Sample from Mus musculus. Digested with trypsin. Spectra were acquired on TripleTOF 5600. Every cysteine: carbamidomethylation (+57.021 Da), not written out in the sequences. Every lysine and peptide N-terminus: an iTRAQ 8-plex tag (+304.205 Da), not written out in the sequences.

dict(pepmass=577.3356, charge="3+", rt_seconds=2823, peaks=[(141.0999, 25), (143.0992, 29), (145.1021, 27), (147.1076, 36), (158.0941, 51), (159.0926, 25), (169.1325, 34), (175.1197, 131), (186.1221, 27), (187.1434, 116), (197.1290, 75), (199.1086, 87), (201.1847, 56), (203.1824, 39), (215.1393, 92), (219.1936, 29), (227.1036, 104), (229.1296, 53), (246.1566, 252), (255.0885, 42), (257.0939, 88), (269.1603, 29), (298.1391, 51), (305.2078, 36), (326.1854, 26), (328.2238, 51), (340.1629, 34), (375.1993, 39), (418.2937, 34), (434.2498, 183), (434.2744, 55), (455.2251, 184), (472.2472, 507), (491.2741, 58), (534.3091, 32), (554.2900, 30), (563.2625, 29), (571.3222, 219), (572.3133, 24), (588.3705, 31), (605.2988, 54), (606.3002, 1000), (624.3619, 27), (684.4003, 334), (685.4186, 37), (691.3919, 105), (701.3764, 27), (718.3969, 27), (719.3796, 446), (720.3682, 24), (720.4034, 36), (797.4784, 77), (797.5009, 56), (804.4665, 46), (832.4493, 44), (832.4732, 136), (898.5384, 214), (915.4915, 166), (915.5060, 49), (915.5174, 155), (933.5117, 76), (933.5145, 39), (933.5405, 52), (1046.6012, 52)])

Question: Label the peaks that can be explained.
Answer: y1 +R = 175.12, y2 +A = 246.16, y3 +E = 375.20, y4 +P = 472.25, y5 +V = 571.32, y6 +L = 684.40, y7 +L = 797.48, y8 +T = 898.54, b1 +E = 434.25, b2 +G = 491.27, b3 +D = 606.30, b4 +L = 719.38, b5 +I = 832.47, b6 +T = 933.51, b7 +L = 1046.60, y1-NH3 = 158.09, y2-NH3 = 229.13, y4-NH3 = 455.23, y5-NH3 = 554.29, b4-H2O = 701.38, b6-H2O = 915.51, a4 = 691.39, int VP-CO = 169.13, int IT-CO = 187.14, int VP = 197.13, int PE-CO = 199.11, int IT = 215.14, int PE = 227.10, int PEA = 298.14, int LIT = 328.22

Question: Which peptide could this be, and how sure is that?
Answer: EGDLITLLVPEAR
Confidence: 0.99

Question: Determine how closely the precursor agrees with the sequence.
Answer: The calculated value is m/z 577.3382, and the resulting error is -4.6 ppm.

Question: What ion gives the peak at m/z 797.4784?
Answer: At m/z 797.4784 the ion is y7, which denotes the last 7 residues (LLVPEAR), charge 1+.

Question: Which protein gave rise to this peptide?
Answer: BAR/IMD domain-containing adapter protein 2 (Baiap2, Q8BKX1), residues 399 to 411.

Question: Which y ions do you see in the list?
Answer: y1, y2, y3, y4, y5, y6, y7 and y8.